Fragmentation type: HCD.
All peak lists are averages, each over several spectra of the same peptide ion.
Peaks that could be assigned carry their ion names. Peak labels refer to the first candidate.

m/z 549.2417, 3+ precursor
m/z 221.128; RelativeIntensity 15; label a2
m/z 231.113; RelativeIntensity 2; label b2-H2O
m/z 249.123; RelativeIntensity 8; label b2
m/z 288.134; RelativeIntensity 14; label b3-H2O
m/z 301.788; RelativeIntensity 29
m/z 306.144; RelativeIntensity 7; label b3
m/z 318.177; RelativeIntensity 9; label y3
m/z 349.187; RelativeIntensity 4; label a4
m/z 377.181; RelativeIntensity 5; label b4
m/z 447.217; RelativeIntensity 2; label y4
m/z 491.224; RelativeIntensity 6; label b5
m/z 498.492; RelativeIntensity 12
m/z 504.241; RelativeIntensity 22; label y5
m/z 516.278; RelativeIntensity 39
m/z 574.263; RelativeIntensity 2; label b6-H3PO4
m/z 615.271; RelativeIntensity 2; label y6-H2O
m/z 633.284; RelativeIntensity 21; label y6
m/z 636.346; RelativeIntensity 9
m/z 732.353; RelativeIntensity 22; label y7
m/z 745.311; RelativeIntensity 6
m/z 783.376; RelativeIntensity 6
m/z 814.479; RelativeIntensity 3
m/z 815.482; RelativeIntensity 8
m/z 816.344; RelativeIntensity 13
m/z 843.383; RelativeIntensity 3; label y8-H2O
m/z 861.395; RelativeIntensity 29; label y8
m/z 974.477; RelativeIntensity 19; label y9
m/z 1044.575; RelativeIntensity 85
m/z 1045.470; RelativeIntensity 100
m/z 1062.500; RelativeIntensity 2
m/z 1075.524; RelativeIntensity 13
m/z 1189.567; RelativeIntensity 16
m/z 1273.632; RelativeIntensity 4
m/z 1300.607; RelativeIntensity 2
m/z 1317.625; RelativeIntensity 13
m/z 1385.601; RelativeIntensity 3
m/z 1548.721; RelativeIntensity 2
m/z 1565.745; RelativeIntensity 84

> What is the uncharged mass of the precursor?
The m/z less the proton mass (1.00728), all multiplied by 3, is 1644.703 Da.

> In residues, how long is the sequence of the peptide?
It has 15 residues.

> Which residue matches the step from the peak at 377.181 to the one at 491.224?
Measured gap 114.043 versus residue mass 114.043: a match to asparagine (N).

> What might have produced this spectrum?
FTGANT(ph)LEVEGENGK (0.98)